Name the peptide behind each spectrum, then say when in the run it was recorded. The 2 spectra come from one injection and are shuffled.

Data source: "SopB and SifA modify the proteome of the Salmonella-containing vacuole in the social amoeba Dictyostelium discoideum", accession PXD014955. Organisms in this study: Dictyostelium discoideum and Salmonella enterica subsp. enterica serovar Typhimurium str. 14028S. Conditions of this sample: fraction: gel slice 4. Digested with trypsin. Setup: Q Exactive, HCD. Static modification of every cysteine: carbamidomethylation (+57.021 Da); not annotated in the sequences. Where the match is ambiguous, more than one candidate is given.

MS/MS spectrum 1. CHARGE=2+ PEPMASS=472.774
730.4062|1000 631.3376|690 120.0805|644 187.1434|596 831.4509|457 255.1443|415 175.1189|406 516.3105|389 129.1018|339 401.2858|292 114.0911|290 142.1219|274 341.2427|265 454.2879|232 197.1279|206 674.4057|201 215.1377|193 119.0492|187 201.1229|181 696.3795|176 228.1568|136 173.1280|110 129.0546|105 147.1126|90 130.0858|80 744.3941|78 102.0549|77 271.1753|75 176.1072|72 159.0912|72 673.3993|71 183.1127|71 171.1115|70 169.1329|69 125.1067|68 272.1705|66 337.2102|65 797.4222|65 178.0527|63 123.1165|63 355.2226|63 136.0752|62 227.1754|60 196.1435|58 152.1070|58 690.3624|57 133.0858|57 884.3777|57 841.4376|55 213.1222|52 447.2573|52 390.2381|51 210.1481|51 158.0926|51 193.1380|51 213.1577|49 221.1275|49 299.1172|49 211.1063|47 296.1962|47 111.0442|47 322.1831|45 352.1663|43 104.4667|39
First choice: LTVN[+0.9840]DLLR, probability 99%
Matched peaks:
158.0926 → y1-NH3
173.1280 → int TV-CO
175.1189 → y1
183.1127 → int TV-H2O
187.1434 → a2
197.1279 → b2-H2O
201.1229 → int TV
215.1377 → b2
227.1754 → int LL
271.1753 → y2-NH3
296.1962 → b3-H2O
401.2858 → y3
516.3105 → y4
631.3376 → y5
730.4062 → y6
831.4509 → y7
tR = 16.2 min

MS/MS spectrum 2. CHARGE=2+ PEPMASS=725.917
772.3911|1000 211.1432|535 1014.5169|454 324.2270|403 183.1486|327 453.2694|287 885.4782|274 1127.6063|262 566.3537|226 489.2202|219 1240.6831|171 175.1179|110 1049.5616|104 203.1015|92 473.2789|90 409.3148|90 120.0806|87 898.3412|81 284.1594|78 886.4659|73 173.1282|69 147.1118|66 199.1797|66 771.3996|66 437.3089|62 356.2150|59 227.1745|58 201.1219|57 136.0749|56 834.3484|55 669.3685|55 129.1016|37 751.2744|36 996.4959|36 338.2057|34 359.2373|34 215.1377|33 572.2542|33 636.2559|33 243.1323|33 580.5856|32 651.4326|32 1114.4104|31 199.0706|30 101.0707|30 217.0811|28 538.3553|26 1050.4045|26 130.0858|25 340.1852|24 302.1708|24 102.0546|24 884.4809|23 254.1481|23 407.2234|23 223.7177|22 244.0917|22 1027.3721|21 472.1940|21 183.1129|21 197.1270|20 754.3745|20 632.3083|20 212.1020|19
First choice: LPLIEIPSN[+0.9840]NIAR, probability 90%
Matched peaks:
102.0546 → imm. E
175.1179 → y1
183.1486 → a2
199.1797 → int LI-CO
211.1432 → b2
215.1377 → int IE-CO
227.1745 → int LI
243.1323 → int IE
324.2270 → b3
338.2057 → int LIE-H2O
340.1852 → int EIP
356.2150 → int LIE
359.2373 → y3
409.3148 → a4
437.3089 → b4
453.2694 → int PLIE
473.2789 → y4
538.3553 → a5
566.3537 → b5
669.3685 → y12++
754.3745 → y7-H2O
772.3911 → y7
885.4782 → y8
996.4959 → y9-H2O
1014.5169 → y9
1127.6063 → y10
1240.6831 → y11
tR = 17.7 min